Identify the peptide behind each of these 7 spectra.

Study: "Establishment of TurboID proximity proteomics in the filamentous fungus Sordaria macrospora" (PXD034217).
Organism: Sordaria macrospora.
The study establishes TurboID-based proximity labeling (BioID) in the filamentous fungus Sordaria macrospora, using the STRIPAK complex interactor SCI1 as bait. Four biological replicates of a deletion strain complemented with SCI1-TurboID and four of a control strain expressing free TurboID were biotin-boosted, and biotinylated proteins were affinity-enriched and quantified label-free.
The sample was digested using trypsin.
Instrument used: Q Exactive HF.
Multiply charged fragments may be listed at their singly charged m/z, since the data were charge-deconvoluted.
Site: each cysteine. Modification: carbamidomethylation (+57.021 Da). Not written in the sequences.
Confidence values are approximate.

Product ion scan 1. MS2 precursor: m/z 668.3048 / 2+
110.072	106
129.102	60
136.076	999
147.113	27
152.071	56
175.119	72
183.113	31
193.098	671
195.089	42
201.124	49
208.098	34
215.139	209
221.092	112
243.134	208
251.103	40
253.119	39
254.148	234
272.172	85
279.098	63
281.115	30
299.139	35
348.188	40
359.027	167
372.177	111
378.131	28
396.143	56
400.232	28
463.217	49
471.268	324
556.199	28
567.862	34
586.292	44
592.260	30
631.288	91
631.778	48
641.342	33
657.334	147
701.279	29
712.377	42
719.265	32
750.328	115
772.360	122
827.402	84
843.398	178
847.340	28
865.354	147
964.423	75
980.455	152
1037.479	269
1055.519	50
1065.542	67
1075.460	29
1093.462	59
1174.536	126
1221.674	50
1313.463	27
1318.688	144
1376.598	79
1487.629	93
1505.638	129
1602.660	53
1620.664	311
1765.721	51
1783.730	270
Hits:
  LEEVDGTEDNSK (90%)
Formula: C53H86N14O26; Monoisotopic mass: 1334.5838 Da; Share of listed intensity explained: 16%; Backbone bonds with an ion: 8 of 11; Organism: Sordaria macrospora; Residues whose order the peaks leave open: L1-E2, G6-T7, N10-S11
Ions assigned: y1 at 147.11, y3 at 348.19, y4 at 463.22, y5 at 592.26, y7 at 750.33, y8 at 865.35, y9 at 964.42, y10 at 1093.46, b2 at 243.13, b3 at 372.18, y1-H2O at 129.10, y8-H2O at 847.34, y10-H2O at 1075.46, a2 at 215.14

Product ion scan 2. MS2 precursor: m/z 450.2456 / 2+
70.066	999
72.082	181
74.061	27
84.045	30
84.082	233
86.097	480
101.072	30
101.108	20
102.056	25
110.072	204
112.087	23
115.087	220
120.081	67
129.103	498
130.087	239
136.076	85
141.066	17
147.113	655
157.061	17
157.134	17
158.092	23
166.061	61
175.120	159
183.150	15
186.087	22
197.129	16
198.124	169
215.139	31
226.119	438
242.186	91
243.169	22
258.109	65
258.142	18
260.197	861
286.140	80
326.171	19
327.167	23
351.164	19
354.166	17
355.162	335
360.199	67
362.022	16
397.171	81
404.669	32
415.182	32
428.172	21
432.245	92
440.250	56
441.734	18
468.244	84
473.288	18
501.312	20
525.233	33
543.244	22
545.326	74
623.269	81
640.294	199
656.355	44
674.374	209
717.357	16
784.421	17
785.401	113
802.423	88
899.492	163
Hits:
  PQEIGDIK (99%)
Formula: C39H66N10O14; Monoisotopic mass: 898.4760 Da; Share of listed intensity explained: 79%; Backbone bonds with an ion: 6 of 7; Organism: Sordaria macrospora; Residues whose order the peaks leave open: G5-D6
Ions assigned: y1 at 147.11, y2 at 260.20, y4 at 432.25, y5 at 545.33, y6 at 674.37, y7 at 802.42, b2 at 226.12, b3 at 355.16, b4 at 468.24, b6 at 640.29, y1-H2O at 129.10, y1-NH3 at 130.09, y2-H2O at 242.19, y2-NH3 at 243.17, y6-H2O at 656.36, y7-H2O at 784.42, y7-NH3 at 785.40, b6-NH3 at 623.27, a2 at 198.12, a3 at 327.17, a4 at 440.25, precursor-NH3++ at 441.73, internal QE at 258.11, internal IGD at 286.14, internal EIGD at 415.18, imm P at 70.07, imm E-H2O at 84.05, imm K-NH3 at 84.08, imm L/I at 86.10, imm Q at 101.07, imm K at 101.11, imm E at 102.06

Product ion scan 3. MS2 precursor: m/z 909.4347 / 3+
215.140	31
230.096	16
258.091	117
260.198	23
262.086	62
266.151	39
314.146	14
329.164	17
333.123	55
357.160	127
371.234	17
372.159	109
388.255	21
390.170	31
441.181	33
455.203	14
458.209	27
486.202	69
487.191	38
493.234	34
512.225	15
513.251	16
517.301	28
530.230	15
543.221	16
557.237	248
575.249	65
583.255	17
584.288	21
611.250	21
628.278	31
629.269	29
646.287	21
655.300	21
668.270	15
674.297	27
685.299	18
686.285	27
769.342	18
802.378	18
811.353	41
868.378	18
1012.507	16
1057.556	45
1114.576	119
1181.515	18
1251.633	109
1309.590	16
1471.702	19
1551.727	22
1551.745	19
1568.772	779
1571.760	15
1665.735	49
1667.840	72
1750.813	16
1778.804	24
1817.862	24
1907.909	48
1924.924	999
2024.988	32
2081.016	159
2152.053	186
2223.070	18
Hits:
  EIM[+15.9949]NAAGVPCVPGYHGPEQSVEQLK (99%)
Formula: C117H184N32O39S2; Monoisotopic mass: 2725.2840 Da; Share of listed intensity explained: 86%; Backbone bonds with an ion: 14 of 24; Organism: Sordaria macrospora; Residues whose order the peaks leave open: E1-M3, P9-C10, P12-Y14, P17-V21, L24-K25
Ions assigned: y2 at 260.20, y3 at 388.26, y4 at 517.30, y9 at 1057.56, y10 at 1114.58, y11 at 1251.63, y14 at 1568.77, y15 at 1667.84, y17 at 1924.92, y18++ at 1012.51, y19 at 2081.02, y20 at 2152.05, y21 at 2223.07, b3 at 390.17, b5 at 575.25, b6 at 646.29, b8 at 802.38, y3-NH3 at 371.23, y14-NH3 at 1551.75, y17-NH3 at 1907.91, b3-H2O at 372.16, b4-H2O at 486.20, b4-NH3 at 487.19, b5-H2O at 557.24, b6-H2O at 628.28, b7-H2O at 685.30, b7-NH3 at 686.29, a2 at 215.14, internal PC-CO at 230.10, internal PC at 258.09, internal M[+15.9949]N at 262.09, internal NAAG at 314.15, internal M[+15.9949]NA at 333.12, internal VPC at 357.16, internal PGYH at 455.20, internal PGYHG at 512.23, internal PCVPGY at 674.30

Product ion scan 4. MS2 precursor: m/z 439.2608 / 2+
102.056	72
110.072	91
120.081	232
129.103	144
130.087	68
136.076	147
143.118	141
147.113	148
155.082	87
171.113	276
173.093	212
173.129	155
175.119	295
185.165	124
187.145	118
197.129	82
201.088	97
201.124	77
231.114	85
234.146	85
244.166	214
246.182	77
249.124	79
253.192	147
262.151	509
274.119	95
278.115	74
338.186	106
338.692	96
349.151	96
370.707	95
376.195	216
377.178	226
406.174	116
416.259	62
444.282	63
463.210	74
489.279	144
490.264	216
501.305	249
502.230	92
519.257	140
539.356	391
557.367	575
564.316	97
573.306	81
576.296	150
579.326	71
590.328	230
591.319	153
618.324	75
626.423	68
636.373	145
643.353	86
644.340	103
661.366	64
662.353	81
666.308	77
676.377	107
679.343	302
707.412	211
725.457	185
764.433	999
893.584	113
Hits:
  IGAYNIVK (99%)
Formula: C41H68N10O11; Monoisotopic mass: 876.5069 Da; Share of listed intensity explained: 29%; Backbone bonds with an ion: 6 of 7; Organism: Sordaria macrospora; Residues whose order the peaks leave open: Y4-N5
Ions assigned: y1 at 147.11, y2 at 246.18, y5 at 636.37, y6 at 707.41, y7 at 764.43, b2 at 171.11, b5 at 519.26, y1-H2O at 129.10, y1-NH3 at 130.09, b5-NH3 at 502.23, a2 at 143.12, internal AYN at 349.15, internal GAYN at 406.17, internal YNIV at 490.26, imm Y at 136.08

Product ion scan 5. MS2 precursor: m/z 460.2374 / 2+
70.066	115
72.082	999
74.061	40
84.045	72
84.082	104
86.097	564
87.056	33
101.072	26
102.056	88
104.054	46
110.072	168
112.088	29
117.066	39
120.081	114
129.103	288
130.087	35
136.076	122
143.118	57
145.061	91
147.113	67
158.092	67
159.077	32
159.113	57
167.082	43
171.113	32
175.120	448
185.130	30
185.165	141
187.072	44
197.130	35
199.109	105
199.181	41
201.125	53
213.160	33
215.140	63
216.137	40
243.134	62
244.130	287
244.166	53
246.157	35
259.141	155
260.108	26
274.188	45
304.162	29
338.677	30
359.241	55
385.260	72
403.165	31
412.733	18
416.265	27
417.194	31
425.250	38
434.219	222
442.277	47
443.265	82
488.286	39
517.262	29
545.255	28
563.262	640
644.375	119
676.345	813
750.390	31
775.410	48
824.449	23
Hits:
  SGVIECVR (99%)
Formula: C37H66N12O13S; Monoisotopic mass: 918.4593 Da; Share of listed intensity explained: 66%; Backbone bonds with an ion: 6 of 7; Organism: Sordaria macrospora; Residues whose order the peaks leave open: S1-G2
Ions assigned: y1 at 175.12, y2 at 274.19, y3 at 434.22, y4 at 563.26, y5 at 676.35, y5++ at 338.68, y6 at 775.41, b2 at 145.06, b3 at 244.13, y1-NH3 at 158.09, y3-NH3 at 417.19, y4-H2O at 545.26, a2 at 117.07, a3 at 216.14, internal VI-CO at 185.17, internal VI at 213.16, internal IE-CO at 215.14, internal IE at 243.13, internal CV at 260.11, internal IEC at 403.17, imm V at 72.08, imm E-H2O at 84.05, imm L/I at 86.10, imm E at 102.06, imm R-NH3 at 112.09

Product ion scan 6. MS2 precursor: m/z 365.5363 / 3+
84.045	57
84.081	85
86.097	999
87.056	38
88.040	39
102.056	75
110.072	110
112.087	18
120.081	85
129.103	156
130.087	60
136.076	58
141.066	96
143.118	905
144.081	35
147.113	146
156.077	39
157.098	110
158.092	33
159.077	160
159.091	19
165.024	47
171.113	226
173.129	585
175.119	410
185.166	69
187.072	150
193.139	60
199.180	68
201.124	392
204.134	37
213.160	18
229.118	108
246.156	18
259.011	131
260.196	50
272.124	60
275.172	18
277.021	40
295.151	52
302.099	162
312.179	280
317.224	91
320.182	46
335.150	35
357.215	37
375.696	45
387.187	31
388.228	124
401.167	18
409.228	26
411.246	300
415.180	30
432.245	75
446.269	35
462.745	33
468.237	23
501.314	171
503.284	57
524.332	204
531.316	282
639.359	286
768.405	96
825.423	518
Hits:
  GLVGEDLVHR (99%)
Formula: C47H79N15O15; Monoisotopic mass: 1093.5880 Da; Share of listed intensity explained: 68%; Backbone bonds with an ion: 8 of 9; Organism: Sordaria macrospora; Residues whose order the peaks leave open: G1-L2
Ions assigned: y1 at 175.12, y2 at 312.18, y3 at 411.25, y4 at 524.33, y5 at 639.36, y5++ at 320.18, y6 at 768.41, y7 at 825.42, y8++ at 462.75, b2 at 171.11, y1-NH3 at 158.09, y2-NH3 at 295.15, y6-H2O++ at 375.70, a2 at 143.12, internal VG-CO at 129.10, internal VG at 157.10, internal GE-CO at 159.08, internal LV-CO at 185.17, internal GE at 187.07, internal DL-CO at 201.12, internal LV at 213.16, internal DL at 229.12, internal GED at 302.10, internal VGED at 401.17, imm E-H2O at 84.05, imm L/I at 86.10, imm D at 88.04, imm E at 102.06, imm H at 110.07, imm R-NH3 at 112.09

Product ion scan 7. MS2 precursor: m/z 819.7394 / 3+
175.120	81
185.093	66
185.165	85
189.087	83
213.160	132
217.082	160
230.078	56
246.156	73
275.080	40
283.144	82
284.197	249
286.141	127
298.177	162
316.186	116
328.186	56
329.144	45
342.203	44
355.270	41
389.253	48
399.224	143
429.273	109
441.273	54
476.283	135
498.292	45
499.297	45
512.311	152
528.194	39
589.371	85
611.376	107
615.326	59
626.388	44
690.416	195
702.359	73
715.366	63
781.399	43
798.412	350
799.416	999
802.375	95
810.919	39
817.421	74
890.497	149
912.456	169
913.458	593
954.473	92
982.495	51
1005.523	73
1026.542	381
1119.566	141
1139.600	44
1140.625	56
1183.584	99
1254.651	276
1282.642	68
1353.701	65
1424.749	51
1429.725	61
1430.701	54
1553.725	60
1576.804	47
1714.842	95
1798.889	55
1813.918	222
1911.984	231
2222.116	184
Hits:
  SEVDNVVDAVFVTQHNQSLAER (90%)
Formula: C104H165N31O38; Monoisotopic mass: 2456.1932 Da; Share of listed intensity explained: 30%; Backbone bonds with an ion: 9 of 21; Organism: Sordaria macrospora; Residues whose order the peaks leave open: S1-E2, V3-V6, D8-V10, T13-Q14, N16-E21
Ions assigned: y1 at 175.12, y7 at 817.42, y8 at 954.47, y10 at 1183.58, y11 at 1282.64, y12 at 1429.73, y12++ at 715.37, y15 at 1714.84, y16 at 1813.92, b2 at 217.08, y7-H2O at 799.42, y18-NH3++ at 1005.52, b5-NH3 at 528.19, a2 at 189.09, internal VDA at 286.14, internal VDN at 329.14
Likely co-fragmented peptide: TTLIINCSPSSYNDAETLSTLR/3 at m/z 819.40, with b3 at 316.19, y3 at 389.25, b4 at 429.27, y4 at 476.28, y5 at 589.37, y6 at 690.42, y8 at 890.50, y10 at 1119.57